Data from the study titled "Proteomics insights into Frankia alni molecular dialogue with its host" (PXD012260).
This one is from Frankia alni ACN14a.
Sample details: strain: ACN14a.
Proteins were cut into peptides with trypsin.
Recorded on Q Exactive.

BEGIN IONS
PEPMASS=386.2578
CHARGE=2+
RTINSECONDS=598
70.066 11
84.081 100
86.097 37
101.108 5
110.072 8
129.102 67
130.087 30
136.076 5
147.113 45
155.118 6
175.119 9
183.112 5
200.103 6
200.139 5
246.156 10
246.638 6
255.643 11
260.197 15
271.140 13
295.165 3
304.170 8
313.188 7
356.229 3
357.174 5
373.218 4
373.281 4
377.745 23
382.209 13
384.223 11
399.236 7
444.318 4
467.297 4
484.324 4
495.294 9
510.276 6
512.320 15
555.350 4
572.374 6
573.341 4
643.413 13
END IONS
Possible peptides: {"KAQAIIK": 0.99}
Calculated monoisotopic mass: 770.5014 Da
Precursor error: -0.5 ppm
Cleavages seen: 6 of 6
Species: Frankia alni
Measured neutral mass: 770.501 Da
What each peak is:
m/z 147.11: y1
m/z 260.20: y2
m/z 373.28: y3
m/z 444.32: y4
m/z 572.37: y5
m/z 643.41: y6
m/z 200.14: b2
m/z 399.24: b4
m/z 512.32: b5
m/z 129.10: y1-H2O
m/z 130.09: y1-NH3
m/z 555.35: y5-NH3
m/z 183.11: b2-NH3
m/z 382.21: b4-NH3
m/z 495.29: b5-NH3
m/z 101.11: a1
m/z 484.32: a5
m/z 377.75: parent-NH3++
m/z 200.10: AQ internal
m/z 271.14: AQA internal
m/z 313.19: QAI internal
m/z 384.22: AQAI internal
m/z 84.08: imm K-NH3
m/z 86.10: imm L/I